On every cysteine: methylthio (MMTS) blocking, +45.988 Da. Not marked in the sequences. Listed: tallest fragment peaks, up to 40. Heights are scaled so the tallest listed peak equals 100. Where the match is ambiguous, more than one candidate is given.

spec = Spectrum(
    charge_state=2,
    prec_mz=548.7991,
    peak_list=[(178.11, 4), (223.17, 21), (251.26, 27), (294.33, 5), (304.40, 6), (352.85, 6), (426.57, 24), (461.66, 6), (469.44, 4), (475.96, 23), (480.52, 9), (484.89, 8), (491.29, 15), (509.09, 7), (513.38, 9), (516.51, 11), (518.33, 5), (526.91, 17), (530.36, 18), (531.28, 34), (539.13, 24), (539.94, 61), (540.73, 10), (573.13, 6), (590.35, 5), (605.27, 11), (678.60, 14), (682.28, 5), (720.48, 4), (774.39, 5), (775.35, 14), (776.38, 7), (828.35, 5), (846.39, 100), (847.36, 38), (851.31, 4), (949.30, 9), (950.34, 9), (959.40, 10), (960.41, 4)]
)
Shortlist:
* HIATGSHFVK | 99%
Modifications: none; Cleavages seen: 6 of 9; Organism: Bemisia tabaci; Residues the ladder does not order: T4-S6, H7-F8
Fragment annotation: {"223.17": "a2", "251.26": "b2", "294.33": "a3", "475.96": "b9++", "480.52": "y9++", "530.36": "y4", "539.94": "p-H2O++", "775.35": "y7", "776.38": "y7 iso1", "828.35": "y8-H2O", "846.39": "y8", "847.36": "y8 iso1", "851.31": "b8", "950.34": "b9", "959.40": "y9", "960.41": "y9 iso1"}

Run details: The sample was sourced from Bemisia tabaci. Experimental condition: material: whole adult insects; medium: cotton seedlings. The protease here was trypsin. Spectra from LTQ Orbitrap Velos. MS2 resolution: low (0.5 m/z tolerance).